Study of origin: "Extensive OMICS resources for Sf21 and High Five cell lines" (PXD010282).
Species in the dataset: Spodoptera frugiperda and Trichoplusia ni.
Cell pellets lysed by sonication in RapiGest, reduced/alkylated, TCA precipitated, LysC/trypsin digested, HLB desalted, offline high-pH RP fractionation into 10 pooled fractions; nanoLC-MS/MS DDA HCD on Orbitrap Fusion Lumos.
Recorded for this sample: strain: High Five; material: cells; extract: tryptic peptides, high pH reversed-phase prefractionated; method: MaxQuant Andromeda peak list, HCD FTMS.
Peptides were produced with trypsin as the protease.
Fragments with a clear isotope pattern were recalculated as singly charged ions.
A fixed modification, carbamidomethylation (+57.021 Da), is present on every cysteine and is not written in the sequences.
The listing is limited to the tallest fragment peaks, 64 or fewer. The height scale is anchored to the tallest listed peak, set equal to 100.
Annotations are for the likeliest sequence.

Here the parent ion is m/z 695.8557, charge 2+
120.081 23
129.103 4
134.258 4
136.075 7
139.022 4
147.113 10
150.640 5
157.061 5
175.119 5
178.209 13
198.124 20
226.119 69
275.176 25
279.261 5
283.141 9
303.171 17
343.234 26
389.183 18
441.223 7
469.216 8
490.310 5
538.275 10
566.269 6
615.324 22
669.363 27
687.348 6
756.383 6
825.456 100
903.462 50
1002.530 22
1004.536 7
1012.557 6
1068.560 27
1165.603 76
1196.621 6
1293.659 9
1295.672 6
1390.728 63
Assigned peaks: none
Match: no confident match